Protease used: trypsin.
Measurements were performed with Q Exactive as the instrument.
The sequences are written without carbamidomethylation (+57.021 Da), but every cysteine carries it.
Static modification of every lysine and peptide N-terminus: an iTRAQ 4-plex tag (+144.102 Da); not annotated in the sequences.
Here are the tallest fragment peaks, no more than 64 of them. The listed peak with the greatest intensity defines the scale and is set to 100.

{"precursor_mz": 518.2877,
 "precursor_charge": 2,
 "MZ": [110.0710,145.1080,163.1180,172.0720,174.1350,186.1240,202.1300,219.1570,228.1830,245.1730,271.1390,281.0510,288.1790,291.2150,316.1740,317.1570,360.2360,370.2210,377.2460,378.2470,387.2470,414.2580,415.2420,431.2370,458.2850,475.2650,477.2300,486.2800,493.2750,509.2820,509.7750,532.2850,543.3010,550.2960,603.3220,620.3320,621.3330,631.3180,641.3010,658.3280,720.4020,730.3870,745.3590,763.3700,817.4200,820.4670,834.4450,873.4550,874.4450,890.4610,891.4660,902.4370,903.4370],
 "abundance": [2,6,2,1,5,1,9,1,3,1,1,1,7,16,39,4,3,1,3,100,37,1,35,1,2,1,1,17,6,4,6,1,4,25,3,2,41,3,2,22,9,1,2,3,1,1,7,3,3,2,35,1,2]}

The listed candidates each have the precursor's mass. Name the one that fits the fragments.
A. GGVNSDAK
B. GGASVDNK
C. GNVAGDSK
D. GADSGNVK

Answer: C (GNVAGDSK). Matching b and y ions: 4 for A, 5 for B, 14 for C and 4 for D.

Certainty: 99%
Fragment matches: 145.1080 intact tag, 174.1350 a1, 202.1300 b1, 288.1790 a2, 291.2150 y1, 316.1740 b2, 360.2360 y2-H2O, 378.2470 y2, 387.2470 a3, 415.2420 b3, 458.2850 a4, 475.2650 y3-H2O, 486.2800 b4, 493.2750 y3, 509.2820 precursor-H2O^2, 509.7750 precursor-NH3^2, 532.2850 y4-H2O, 543.3010 b5, 550.2960 y4, 603.3220 y5-H2O, 621.3330 y5, 641.3010 b6-NH3, 658.3280 b6, 720.4020 y6, 745.3590 b7, 817.4200 y7-NH3, 834.4450 y7